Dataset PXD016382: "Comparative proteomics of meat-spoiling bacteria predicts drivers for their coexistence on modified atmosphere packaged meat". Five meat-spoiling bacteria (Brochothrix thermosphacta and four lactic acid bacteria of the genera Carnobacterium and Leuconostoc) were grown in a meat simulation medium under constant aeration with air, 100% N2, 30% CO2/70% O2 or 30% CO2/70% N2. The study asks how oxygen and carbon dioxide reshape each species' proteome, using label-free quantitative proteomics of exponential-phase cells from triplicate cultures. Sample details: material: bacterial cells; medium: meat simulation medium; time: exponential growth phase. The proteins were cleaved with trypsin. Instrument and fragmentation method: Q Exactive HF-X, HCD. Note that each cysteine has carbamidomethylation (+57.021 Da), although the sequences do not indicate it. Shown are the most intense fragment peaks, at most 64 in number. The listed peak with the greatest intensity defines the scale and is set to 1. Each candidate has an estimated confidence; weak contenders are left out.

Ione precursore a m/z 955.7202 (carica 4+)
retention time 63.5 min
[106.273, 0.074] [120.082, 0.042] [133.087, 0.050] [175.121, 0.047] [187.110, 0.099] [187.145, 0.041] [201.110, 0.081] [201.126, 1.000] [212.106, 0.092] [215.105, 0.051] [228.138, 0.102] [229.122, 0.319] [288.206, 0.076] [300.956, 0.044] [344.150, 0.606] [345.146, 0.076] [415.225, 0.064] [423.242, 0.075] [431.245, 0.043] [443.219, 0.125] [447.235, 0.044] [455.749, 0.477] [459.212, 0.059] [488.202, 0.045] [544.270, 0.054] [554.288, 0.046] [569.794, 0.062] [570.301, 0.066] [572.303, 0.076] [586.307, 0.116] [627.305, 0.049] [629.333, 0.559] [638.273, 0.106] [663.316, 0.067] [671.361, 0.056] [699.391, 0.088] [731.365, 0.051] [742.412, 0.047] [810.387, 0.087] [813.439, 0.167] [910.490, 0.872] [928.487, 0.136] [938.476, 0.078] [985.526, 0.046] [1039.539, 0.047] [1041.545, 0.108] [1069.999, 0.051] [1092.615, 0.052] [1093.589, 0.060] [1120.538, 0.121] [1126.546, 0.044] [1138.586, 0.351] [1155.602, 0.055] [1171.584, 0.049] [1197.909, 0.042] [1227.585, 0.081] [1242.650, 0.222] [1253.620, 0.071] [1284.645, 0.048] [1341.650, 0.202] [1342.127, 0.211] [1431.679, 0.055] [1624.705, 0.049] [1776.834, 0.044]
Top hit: DIDVTTSNLVDISNKEHYPFFMDPMPNLYFTR (prob. 0.90)
PTMs: none | Elemental formula: C173H255N41O53S2 | Theoretical neutral mass: 3818.7960 Da | Error: +14.6 ppm | Intensity explained: 65% | Cleavages seen: 13 of 31 | From protein: Arginine deiminase (arcA, A0AAW9JM70) | Residues: 129-160 | Taxon: Carnobacterium maltaromaticum | Observed mass: 3818.852 Da
Matched peaks:
[106.273, 0.074] [?] [120.082, 0.042] [immonium F] [133.087, 0.050] [?] [175.121, 0.047] [y(1)] [187.110, 0.099] [int DV-CO] [187.145, 0.041] [?] [201.110, 0.081] [?] [201.126, 1.000] [a(2)] [212.106, 0.092] [int PN] [215.105, 0.051] [int DV] [228.138, 0.102] [int NL] [229.122, 0.319] [b(2)] [288.206, 0.076] [?] [300.956, 0.044] [?] [344.150, 0.606] [b(3)] [345.146, 0.076] [?] [415.225, 0.064] [a(4)] [423.242, 0.075] [y(3)] [431.245, 0.043] [?] [443.219, 0.125] [b(4)] [447.235, 0.044] [y(7)-NH3²⁺] [455.749, 0.477] [y(7)²⁺] [459.212, 0.059] [?] [488.202, 0.045] [?] [544.270, 0.054] [b(5)] [554.288, 0.046] [?] [569.794, 0.062] [y(9)²⁺] [570.301, 0.066] [y(9)²⁺+i] [572.303, 0.076] [?] [586.307, 0.116] [y(4)] [627.305, 0.049] [y(10)²⁺] [629.333, 0.559] [?] [638.273, 0.106] [int PFFMD] [663.316, 0.067] [?] [671.361, 0.056] [?] [699.391, 0.088] [y(5)] [731.365, 0.051] [?] [742.412, 0.047] [?] [810.387, 0.087] [?] [813.439, 0.167] [y(6)] [910.490, 0.872] [y(7)] [928.487, 0.136] [?] [938.476, 0.078] [?] [985.526, 0.046] [?] [1039.539, 0.047] [?] [1041.545, 0.108] [y(8)] [1069.999, 0.051] [?] [1092.615, 0.052] [?] [1093.589, 0.060] [?] [1120.538, 0.121] [?] [1126.546, 0.044] [y(28)³⁺] [1138.586, 0.351] [y(9)] [1155.602, 0.055] [?] [1171.584, 0.049] [?] [1197.909, 0.042] [y(30)³⁺] [1227.585, 0.081] [?] [1242.650, 0.222] [?] [1253.620, 0.071] [y(10)] [1284.645, 0.048] [?] [1341.650, 0.202] [b(23)²⁺] [1342.127, 0.211] [?] [1431.679, 0.055] [?] [1624.705, 0.049] [?] [1776.834, 0.044] [?]